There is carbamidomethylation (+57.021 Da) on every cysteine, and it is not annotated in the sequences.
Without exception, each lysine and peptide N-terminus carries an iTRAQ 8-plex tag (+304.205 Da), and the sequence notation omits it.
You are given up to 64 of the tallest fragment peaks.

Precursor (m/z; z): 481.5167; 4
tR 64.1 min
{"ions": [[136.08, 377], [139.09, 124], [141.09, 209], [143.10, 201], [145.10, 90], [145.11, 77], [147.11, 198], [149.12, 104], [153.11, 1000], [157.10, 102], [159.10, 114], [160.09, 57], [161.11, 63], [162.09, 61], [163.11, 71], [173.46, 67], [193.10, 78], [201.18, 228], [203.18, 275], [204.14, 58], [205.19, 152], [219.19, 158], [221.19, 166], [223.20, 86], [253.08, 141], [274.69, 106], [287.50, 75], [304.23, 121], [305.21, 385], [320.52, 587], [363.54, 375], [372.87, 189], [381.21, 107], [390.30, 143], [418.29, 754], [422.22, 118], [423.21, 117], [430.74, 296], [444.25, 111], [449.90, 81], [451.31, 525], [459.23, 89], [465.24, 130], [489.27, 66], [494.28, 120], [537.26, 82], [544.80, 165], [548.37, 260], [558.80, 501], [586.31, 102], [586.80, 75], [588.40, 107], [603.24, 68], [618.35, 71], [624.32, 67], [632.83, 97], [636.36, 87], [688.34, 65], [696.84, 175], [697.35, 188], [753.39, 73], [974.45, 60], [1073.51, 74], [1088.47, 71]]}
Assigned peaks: y(1) (451.31); y(2) (548.37); y(2)++ (274.69); y(5) (974.45); y(6) (1073.51); y(6)++ (537.26); y(9)++ (696.84); y(10)++ (753.39); b(1) (418.29); b(3) (588.40); a(1) (390.30); imm. Y (136.08); whole tag (305.21); y(9)++ 13C (697.35)
Best match: ILGYVVEMQPK with a calcium ion in place of two protons (+37.947 Da) (unlocalised) (high, 90%)

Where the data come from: Sampled organism(s): Sus scrofa domesticus. The sample: run type: fraction series; strain: Duroc x Landrace x Large White crossbred; material: longissimus dorsi skeletal muscle; multiplexed diets: control (1.31% lysine), lysine deficiency (0.83% lysine), lysine rescue, pooled reference; fraction: 8. Proteins were proteolysed with trypsin. The fragmentation method was HCD, and the measurements were made on Orbitrap Fusion.